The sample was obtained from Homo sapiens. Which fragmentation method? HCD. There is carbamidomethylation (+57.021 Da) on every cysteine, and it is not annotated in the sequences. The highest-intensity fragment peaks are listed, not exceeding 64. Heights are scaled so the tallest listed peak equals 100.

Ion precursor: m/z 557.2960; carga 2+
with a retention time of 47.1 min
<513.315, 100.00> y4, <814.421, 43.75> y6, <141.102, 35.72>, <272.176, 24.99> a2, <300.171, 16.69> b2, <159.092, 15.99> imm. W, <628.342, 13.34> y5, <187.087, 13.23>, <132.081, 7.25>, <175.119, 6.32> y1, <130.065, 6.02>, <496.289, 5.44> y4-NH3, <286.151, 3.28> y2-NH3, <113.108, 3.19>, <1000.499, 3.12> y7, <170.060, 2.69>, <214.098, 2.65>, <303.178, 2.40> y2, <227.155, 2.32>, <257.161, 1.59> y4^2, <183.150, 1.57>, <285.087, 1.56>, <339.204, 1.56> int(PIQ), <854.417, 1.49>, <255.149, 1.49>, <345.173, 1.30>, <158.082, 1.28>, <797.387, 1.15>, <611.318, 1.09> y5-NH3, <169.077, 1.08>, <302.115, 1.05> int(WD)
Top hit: LWWDPIQR - 99%
Modified residues: none
Elemental formula: C54H76N14O12
Calculated mass: 1112.5767 Da
Share of listed intensity explained: 74%
Bond coverage: 6 of 7
Source protein: WD repeat and FYVE domain-containing protein 1 (WDFY1, Q8IWB7)
Location: 205-212
Observed mass: 1112.577 Da